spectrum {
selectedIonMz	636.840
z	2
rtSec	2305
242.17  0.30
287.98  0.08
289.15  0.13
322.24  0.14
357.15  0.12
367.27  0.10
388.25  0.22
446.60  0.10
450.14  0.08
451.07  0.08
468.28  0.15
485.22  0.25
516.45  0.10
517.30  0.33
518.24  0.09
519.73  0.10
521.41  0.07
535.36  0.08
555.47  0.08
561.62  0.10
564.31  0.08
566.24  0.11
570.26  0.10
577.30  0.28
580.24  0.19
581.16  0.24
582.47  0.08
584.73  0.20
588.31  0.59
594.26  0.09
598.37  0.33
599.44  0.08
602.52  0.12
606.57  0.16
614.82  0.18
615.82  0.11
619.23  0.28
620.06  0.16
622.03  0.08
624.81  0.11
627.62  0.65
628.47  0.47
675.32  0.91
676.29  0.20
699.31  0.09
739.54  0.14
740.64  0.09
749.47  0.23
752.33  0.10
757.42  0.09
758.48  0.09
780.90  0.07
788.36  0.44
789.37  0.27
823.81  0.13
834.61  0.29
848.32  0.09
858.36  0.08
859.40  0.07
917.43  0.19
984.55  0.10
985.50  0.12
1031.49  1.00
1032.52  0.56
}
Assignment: LQNELSAEVNR
Confidence: confident, 99%
PTMs: none
Chemical formula: C52H89N17O20
Explained intensity: 56%
Bonds covered: 8 of 10
Neutral mass: 1271.665 Da
Stretches of unproven order: L1-Q2, N10-R11
Fragment annotation:
- y9, 1031.49
- y6, 675.32
- precursor-H2O^2, 627.62
- y5, 588.31
- y9 13C, 1032.52
- y7, 788.36
- y4, 517.30
- b5, 598.37
- b2, 242.17
- y7 13C, 789.37
- b4, 485.22
- y3, 388.25
- y6 13C, 676.29
- y8, 917.43
- y10^2 or b5-H2O, 580.24
- b4-NH3, 468.28
- y2, 289.15
- b9, 984.55
- y9^2, 516.45
- y4 13C, 518.24
- b5 13C, 599.44

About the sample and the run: Experimental condition: organism: Azotobacter chroococcum; strain: NCIMB 8003; material: cells. Digestion enzyme: trypsin. Precursors were fragmented using CID; instrument: Orbitrap Fusion. The fragment scans are low resolution (about ±0.5 m/z).